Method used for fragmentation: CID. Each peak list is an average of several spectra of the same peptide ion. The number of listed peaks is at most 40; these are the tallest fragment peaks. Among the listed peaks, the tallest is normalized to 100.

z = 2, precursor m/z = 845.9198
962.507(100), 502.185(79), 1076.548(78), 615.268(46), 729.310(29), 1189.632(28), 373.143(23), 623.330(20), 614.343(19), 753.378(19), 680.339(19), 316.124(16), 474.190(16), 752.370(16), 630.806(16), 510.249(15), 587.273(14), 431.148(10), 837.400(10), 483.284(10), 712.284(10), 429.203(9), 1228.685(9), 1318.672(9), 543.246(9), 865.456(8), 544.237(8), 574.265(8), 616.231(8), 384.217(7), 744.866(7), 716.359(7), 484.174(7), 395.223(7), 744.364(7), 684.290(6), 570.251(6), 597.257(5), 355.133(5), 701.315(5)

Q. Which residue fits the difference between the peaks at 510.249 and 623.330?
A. It works out to 113.081, which fits leucine or isoleucine (L/I) (residue mass 113.084).

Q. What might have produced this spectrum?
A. ADWEINPLELDFTK (99%)

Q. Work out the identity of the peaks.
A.
| m/z | ion |
|---|---|
| 316.124 | internal-WE |
| 355.133 | b3-H2O |
| 373.143 | b3 |
| 395.223 | y3 |
| 429.203 | internal-WEI |
| 431.148 | internal-DWE |
| 474.190 | a4 |
| 484.174 | b4-H2O |
| 502.185 | b4 |
| 510.249 | y4 |
| 543.246 | internal-WEIN |
| 544.237 | internal-DWEI |
| 587.273 | a5 |
| 597.257 | b5-H2O |
| 615.268 | b5 |
| 623.330 | y5 |
| 701.315 | a6 |
| 712.284 | b6-NH3 |
| 729.310 | b6 |
| 744.364 | y12-NH3^2+ |
| 744.866 | y12-NH3^2+ isotope |
| 752.370 | y6 |
| 837.400 | precursor-NH3^2+ |
| 865.456 | y7 |
| 962.507 | y8 |
| 1076.548 | y9 |
| 1189.632 | y10 |
| 1318.672 | y11 |

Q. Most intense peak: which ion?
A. m/z 962.507, ion y8, the last 8 residues (PLELDFTK), charge 1+.

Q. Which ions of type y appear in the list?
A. y3, y4, y5, y6, y7, y8, y9, y10 and y11.

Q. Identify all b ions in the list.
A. b3, b4, b5 and b6.